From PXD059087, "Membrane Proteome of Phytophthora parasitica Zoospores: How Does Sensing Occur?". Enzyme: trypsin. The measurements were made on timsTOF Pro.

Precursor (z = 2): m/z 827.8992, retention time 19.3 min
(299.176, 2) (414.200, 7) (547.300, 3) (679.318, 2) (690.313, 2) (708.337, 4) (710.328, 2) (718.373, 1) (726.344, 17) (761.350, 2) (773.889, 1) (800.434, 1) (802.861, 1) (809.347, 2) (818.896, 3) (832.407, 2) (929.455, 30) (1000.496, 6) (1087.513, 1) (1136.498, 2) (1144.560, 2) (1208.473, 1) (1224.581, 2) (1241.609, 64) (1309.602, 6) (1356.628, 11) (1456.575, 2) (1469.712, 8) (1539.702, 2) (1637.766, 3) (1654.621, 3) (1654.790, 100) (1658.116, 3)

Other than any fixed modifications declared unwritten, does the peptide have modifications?
None to report.

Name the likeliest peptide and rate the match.
NALDPGSAPGGGNPQFR
Estimated confidence: 0.99
Runners-up: none

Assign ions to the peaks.
b3 at 299.176, b4 at 414.200, y4 at 547.300, b8-H2O at 708.337, y6 at 718.373, b8 at 726.344, precursor-H2O++ at 818.896, y8 at 832.407, y9 at 929.455, y10 at 1000.496, y11 at 1087.513, y12 at 1144.560, y13-NH3 at 1224.581, y13 at 1241.609, y14 at 1356.628, y15 at 1469.712, precursor at 1654.790

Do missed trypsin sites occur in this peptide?
No.

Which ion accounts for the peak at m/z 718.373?
Identity of m/z 718.373: y6 - the last 6 residues (GNPQFR), charge 1+.